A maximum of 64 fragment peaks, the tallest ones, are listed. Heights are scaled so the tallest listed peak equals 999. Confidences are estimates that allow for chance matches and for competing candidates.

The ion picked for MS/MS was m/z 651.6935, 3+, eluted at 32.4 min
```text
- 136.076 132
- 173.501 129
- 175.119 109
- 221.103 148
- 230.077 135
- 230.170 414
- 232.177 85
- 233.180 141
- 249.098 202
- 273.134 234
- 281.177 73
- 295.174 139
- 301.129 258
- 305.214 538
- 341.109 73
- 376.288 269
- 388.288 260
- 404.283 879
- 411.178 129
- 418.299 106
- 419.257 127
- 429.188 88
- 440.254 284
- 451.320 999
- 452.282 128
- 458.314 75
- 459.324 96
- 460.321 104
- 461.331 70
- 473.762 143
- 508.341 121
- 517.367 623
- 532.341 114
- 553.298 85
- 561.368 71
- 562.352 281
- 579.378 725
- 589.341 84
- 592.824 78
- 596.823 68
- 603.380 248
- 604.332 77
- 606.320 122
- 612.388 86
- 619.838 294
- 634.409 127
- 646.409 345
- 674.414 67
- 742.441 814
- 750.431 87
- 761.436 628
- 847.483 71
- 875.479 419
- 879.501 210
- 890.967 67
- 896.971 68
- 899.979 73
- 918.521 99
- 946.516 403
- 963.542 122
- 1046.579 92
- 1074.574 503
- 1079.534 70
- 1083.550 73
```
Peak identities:
451.320  y1
579.378  y2
742.441  y3
879.501  y4
440.254  y4^2
596.823  y7^2
404.283  b1
517.367  b2
646.409  b3
761.436  b4
875.479  b5
946.516  b6
1074.574  b7
606.320  b8^2
561.368  y2-18
562.352  y2-17
376.288  a1
847.483  a5
918.521  a6
1046.579  a7
230.077  internal-DN
273.134  internal-HY-28
301.129  internal-HY
429.188  internal-QHY
136.076  Y immonium
305.214  cleaved tag
Proposed peptide: (tmtpro)-VIEDNAQHYQK(tmtpro) (prob. 99%)
Mods: a TMTpro tag on the N-terminus and a TMTpro tag on K11 | Chemical formula: C74[13C]14H139N19[15N]4O26 | Matched intensity: 66% | Backbone bonds with an ion: 10 of 10 | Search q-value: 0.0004 | Protein match: GRIP and coiled-coil domain-containing protein 2 (Gcc2, D3ZZL9) | Residues the ladder does not order: none

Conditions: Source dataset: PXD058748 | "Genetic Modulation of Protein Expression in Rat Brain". The biological material was derived from Rattus norvegicus. Sample conditions: material: whole brain. Protease: trypsin. Which instrument and fragmentation? Orbitrap Fusion and HCD.